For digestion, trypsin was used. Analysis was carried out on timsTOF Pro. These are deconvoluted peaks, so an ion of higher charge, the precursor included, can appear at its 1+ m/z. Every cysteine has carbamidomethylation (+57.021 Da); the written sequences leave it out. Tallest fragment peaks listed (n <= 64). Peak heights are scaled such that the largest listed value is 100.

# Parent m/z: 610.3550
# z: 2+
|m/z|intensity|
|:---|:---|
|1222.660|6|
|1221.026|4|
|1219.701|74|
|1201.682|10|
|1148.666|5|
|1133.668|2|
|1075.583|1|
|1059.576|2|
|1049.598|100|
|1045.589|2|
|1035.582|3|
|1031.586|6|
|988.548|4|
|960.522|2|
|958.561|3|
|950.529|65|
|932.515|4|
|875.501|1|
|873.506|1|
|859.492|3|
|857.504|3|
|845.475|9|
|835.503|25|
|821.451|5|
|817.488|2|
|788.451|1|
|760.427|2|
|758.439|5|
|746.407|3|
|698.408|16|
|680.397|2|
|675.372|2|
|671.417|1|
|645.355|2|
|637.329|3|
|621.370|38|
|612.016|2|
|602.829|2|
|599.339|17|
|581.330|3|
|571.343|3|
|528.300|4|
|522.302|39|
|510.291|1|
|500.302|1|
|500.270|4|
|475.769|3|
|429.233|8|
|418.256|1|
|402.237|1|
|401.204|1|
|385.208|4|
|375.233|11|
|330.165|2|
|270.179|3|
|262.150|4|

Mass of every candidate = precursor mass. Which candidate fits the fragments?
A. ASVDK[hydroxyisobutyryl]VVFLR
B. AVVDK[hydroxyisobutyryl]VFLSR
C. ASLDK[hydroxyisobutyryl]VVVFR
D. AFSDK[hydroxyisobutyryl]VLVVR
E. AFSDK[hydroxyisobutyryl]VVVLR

Answer: B

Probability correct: 0.90
Fragment ions: 262.15 (y2) | 375.23 (y3) | 522.30 (y4) | 621.37 (y5) | 835.50 (y6) | 418.26 (y6++) | 950.53 (y7) | 475.77 (y7++) | 1049.60 (y8) | 1148.67 (y9) | 270.18 (b3) | 385.21 (b4) | 599.34 (b5) | 698.41 (b6) | 845.48 (b7) | 958.56 (b8) | 1045.59 (b9) | 817.49 (y6-H2O) | 932.52 (y7-H2O) | 1031.59 (y8-H2O) | 581.33 (b5-H2O) | 680.40 (b6-H2O) | 571.34 (a5) | 1219.70 (prec) | 330.17 (internal-DK[hydroxyisobutyryl]) | 429.23 (internal-VDK[hydroxyisobutyryl]) | 528.30 (internal-VVDK[hydroxyisobutyryl])